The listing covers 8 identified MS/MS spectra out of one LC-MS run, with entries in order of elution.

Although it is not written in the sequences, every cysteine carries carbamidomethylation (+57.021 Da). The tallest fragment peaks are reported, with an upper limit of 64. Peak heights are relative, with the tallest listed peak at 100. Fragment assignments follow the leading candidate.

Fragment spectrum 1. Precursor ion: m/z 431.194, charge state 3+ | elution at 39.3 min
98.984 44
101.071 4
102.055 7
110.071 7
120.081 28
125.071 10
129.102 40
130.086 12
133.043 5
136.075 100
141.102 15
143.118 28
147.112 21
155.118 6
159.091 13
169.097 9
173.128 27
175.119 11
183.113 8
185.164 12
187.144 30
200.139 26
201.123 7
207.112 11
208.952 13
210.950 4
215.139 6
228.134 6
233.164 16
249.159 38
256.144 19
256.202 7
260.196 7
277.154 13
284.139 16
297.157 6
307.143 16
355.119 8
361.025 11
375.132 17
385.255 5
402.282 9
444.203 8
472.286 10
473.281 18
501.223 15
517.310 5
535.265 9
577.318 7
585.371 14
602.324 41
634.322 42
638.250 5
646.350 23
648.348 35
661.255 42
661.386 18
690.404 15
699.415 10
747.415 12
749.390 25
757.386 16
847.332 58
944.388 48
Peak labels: 147.112 = y1; 307.143 = y2; 444.203 = y3; 501.223 = y4; 661.255 = y5; 847.332 = y6; 944.388 = y7; 277.154 = b2; 129.102 = y1-H2O; 130.086 = y1-NH3; 249.159 = a2; 355.119 = CGH internal; 638.250 = PWCGH internal; 110.071 = immonium H; 133.043 = immonium C(cam); 136.075 = immonium Y; 159.091 = immonium W
Shortlist:
1. LYAPWCGHCK - 0.99
Theoretical neutral mass: 1290.5638 Da
Likely interfering peptide: YNLSPIR, 2+, precursor 431.74. Ions: 175.119 = y1; 385.255 = y3; 472.286 = y4; 585.371 = y5; 699.415 = y6

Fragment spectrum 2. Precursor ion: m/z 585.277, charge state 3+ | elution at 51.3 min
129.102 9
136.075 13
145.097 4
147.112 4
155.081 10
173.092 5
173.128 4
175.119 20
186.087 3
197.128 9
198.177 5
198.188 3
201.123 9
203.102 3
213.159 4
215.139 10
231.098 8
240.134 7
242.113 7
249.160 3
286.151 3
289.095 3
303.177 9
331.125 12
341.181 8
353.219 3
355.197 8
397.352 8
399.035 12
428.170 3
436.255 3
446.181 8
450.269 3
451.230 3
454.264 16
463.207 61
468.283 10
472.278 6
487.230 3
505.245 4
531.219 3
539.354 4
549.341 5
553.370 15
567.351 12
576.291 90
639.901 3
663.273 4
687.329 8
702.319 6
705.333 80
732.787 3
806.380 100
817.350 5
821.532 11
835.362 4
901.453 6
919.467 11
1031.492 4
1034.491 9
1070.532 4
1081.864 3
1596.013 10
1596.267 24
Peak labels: 175.119 = y1; 303.177 = y2; 463.207 = y3; 576.291 = y4; 705.333 = y5; 806.380 = y6; 919.467 = y7; 1034.491 = y8; 173.092 = b2; 505.245 = b5; 835.362 = b9; 286.151 = y2-NH3; 446.181 = y3-NH3; 687.329 = y5-H2O; 901.453 = y7-H2O; 451.230 = y7-H2O(2+); 155.081 = b2-H2O; 487.230 = b5-H2O; 702.319 = b8-H2O; 817.350 = b9-H2O; 145.097 = a2; 186.087 = QG internal; 197.128 = LT-H2O internal; 203.102 = TE-CO internal; 215.139 = LT internal; 231.098 = TE internal; 289.095 = CQ internal; 331.125 = SGAD internal; 531.219 = EICQ internal
Shortlist:
1. ATQGFSGADLTEICQR - 0.99
Theoretical neutral mass: 1752.8101 Da
Protein's organism: Schistosoma mansoni

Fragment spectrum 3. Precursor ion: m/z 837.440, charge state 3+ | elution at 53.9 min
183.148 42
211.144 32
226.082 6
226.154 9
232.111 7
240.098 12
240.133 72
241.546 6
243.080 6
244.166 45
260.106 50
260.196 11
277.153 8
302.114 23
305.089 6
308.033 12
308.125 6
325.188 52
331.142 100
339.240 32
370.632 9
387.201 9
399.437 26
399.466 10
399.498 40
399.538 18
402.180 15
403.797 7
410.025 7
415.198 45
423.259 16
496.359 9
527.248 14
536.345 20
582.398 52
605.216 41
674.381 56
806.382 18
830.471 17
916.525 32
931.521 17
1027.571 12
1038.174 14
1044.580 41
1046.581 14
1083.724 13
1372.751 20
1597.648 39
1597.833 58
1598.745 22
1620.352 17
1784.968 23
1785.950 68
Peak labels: 244.166 = y2; 582.398 = y5; 916.525 = y8; 1044.580 = y9; 1372.751 = y12; 1784.968 = y16; 260.106 = b2; 331.142 = b3; 402.180 = b4; 226.154 = y2-H2O; 806.382 = b8-NH3; 232.111 = a2; 240.133 = AAP internal; 325.188 = PIN internal; 339.240 = PIK internal; 527.248 = PSDIN internal
Shortlist:
1. VCAAPINPSDINTIQGNYPIKPK - 0.90
Theoretical neutral mass: 2509.2999 Da
Protein's organism: Schistosoma mansoni

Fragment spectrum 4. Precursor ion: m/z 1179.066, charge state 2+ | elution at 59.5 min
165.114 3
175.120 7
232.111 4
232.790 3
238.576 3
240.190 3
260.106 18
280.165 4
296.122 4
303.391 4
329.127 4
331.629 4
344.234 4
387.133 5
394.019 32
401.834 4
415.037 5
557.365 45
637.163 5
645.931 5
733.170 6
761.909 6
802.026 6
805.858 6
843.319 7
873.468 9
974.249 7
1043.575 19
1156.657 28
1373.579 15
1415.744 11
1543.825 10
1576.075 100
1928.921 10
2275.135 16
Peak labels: 557.365 = y5; 873.468 = y8; 1043.575 = y10; 1156.657 = y11; 1415.744 = y13; 1543.825 = y15; 260.106 = b2; 232.111 = a2; 329.127 = CPA internal; 387.133 = PCE internal
Shortlist:
1. VCPAPCEGACVLGINSDPVTIK - 0.90
Theoretical neutral mass: 2356.1225 Da

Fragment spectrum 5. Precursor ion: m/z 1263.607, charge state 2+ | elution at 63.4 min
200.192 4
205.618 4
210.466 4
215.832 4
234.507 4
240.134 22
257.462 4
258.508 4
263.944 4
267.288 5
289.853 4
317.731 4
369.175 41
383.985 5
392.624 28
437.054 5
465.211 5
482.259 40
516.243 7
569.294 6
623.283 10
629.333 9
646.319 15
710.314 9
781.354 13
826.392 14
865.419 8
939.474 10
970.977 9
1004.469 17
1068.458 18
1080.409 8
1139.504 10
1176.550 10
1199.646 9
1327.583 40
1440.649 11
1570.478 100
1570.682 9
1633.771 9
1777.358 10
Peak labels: 465.211 = y4; 623.283 = y6; 710.314 = y7; 781.354 = y8; 1068.458 = y11; 1139.504 = y12; 1327.583 = y14; 1440.649 = y15; 629.333 = b6; 1199.646 = b11; 646.319 = y7-CH4SO; 1004.469 = y11-CH4SO; 1176.550 = y13-CH4SO; 1633.771 = y17-CH4SO; 240.134 = PAA internal; 369.175 = PAAE internal; 482.259 = PAAEL internal; 569.294 = PAAELS internal
Shortlist:
1. IFPAAELSEQISTAGTEASGTGNM(ox)K - 0.90
Theoretical neutral mass: 2525.1955 Da
Protein's organism: Schistosoma mansoni

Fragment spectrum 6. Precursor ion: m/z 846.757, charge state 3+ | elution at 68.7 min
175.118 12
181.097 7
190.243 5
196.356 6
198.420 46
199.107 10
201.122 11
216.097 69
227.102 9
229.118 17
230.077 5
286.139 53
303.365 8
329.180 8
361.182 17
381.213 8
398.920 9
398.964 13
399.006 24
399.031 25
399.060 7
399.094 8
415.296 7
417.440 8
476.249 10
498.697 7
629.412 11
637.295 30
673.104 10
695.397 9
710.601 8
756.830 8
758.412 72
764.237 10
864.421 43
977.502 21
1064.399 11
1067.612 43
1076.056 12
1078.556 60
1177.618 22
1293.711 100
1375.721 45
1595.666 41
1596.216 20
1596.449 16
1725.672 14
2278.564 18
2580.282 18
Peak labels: 175.118 = y1; 361.182 = y3; 181.097 = y3(2+); 637.295 = y5; 864.421 = y7; 977.502 = y8; 1078.556 = y9; 1177.618 = y10; 1375.721 = y12; 216.097 = b2; 329.180 = b3; 476.249 = b4
Shortlist:
1. SQIFSTAADNQPTVTIQVFEGER - 0.90
Theoretical neutral mass: 2537.2398 Da
Protein's organism: Schistosoma mansoni
Likely interfering peptide: DLGLPEPVLPQASSIR, 2+, precursor 846.47. Ions: 229.118 = b2; 286.139 = b3; 758.412 = y7; 1067.612 = y10; 1293.711 = y12

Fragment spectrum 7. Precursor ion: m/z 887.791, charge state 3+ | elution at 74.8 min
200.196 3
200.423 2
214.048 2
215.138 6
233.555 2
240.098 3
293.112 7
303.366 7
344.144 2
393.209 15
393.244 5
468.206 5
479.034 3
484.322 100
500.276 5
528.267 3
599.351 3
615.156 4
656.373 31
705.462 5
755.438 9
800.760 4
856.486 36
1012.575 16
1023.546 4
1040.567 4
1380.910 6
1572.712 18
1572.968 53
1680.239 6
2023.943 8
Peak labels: 484.322 = y4; 599.351 = y5; 656.373 = y6; 755.438 = y7; 856.486 = y8; 1012.575 = y10; 528.267 = b5; 1040.567 = b10; 1023.546 = b10-NH3; 215.138 = a2; 293.112 = YE internal
Shortlist:
1. LEGDLATIQVYEETSGVTVGDPVLR - 0.90
Theoretical neutral mass: 2660.3545 Da
Protein's organism: Schistosoma mansoni

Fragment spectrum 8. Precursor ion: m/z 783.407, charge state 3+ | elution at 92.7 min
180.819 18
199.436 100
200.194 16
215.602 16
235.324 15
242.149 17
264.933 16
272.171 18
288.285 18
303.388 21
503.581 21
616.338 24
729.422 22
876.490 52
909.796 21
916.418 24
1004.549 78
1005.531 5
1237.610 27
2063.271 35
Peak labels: 272.171 = y2; 616.338 = y6; 729.422 = y7; 876.490 = y8; 1004.549 = y9; 916.418 = b9
Shortlist:
1. VAMQDATAQMALLQFISSGLPR - 0.90
Theoretical neutral mass: 2347.2028 Da
Protein's organism: Schistosoma mansoni

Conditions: Organism of origin: Schistosoma mansoni. Reanalysis of shotgun proteomics data from dissected esophageal fragments of adult Schistosoma mansoni worms, aimed at characterising esophageal gland proteins (such as MEG proteins) as potential vaccine antigens. The original design compared esophageal fragments with the posterior male body as a reference proteome. Conditions of this sample: material: esophageal fragment of adult worm; time: adult, 45 days after mouse infection. Enzymatic digestion was performed using trypsin. Analysis was carried out on Q Exactive HF.